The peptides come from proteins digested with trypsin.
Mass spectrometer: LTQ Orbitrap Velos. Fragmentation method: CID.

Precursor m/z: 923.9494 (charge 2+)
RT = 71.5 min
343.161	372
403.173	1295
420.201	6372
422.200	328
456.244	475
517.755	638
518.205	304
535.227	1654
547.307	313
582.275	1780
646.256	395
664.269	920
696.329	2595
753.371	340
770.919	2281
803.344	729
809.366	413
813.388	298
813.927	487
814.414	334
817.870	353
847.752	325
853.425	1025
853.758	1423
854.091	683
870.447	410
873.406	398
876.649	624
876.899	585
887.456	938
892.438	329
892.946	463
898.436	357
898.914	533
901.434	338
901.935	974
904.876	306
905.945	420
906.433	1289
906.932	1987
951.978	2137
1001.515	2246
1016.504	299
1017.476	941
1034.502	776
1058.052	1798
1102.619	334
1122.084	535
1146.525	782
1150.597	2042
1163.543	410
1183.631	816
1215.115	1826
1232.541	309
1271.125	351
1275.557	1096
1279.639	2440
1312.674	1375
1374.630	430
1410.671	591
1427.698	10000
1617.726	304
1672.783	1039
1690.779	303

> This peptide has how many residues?
Residues: 15.

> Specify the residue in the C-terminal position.
R (arginine).

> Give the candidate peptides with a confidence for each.
IVNEVEETLREDMNR, 99%

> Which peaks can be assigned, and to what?
343.161: VNE internal; 403.173: y(3)-NH3+; 420.201: y(3)+; 456.244: b(4)+; 517.755: y(8)++; 518.205: y(4)-NH3+; 535.227: y(4)+; 582.275: y(9)++; 646.256: y(5)-H2O+; 664.269: y(5)+; 696.329: y(11)++; 803.344: y(6)-NH3+; 809.366: y(13)-NH3++; 817.870: y(13)++; 1017.476: y(8)-NH3+; 1034.502: y(8)+; 1146.525: y(9)-NH3+; 1163.543: y(9)+; 1183.631: b(10)+; 1275.557: y(10)-NH3+; 1312.674: b(11)+; 1374.630: y(11)-NH3+; 1410.671: b(12)-NH3+; 1427.698: b(12)+; 1672.783: b(14)+

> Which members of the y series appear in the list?
y3, y4, y5, y8, y9, y11 and y13.

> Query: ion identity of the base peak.
mz=1427.698; ion=b(12)+; description=the first 12 residues (IVNEVEETLRED), charge 1+

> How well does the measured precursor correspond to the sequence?
The deviation from the calculated m/z of 923.9518 is -2.6 ppm.